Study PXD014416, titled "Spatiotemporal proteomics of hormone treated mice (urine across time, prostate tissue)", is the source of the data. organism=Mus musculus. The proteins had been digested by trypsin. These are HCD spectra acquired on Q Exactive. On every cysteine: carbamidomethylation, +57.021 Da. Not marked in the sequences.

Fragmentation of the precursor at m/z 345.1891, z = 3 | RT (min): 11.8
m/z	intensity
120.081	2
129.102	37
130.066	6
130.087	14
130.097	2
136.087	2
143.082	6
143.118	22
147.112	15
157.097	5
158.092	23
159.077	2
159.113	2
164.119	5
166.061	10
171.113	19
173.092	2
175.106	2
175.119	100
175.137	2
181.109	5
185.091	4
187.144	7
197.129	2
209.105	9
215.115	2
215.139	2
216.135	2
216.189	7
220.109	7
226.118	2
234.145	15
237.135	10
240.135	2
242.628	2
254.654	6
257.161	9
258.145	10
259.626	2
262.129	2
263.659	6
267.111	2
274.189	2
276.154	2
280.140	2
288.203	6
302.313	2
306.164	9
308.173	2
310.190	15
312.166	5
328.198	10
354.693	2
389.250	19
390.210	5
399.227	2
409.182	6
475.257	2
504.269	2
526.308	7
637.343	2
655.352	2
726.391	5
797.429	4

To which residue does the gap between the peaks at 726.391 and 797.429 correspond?
Between the peaks lies a gap of 71.038, matching alanine (A), for which the residue mass is 71.037.

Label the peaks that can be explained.
y1 +R (175.119); y2 +L (288.203); y3 +T (389.250); y4 +H (526.308); y4++ (263.659); y5 +E (655.352); y6 +A (726.391); y7 +A (797.429); y8+++ +H (312.166); b2 +VH (237.135); b3 +A (308.173); y1-NH3 (158.092); y4-H2O++ (254.654); y5-H2O (637.343); y6-H2O++ (354.693); y7-H2O++ (390.210); internal HAA (280.140); internal HAAE (409.182)

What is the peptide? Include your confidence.
VHAAEHTLR (prob. 99%)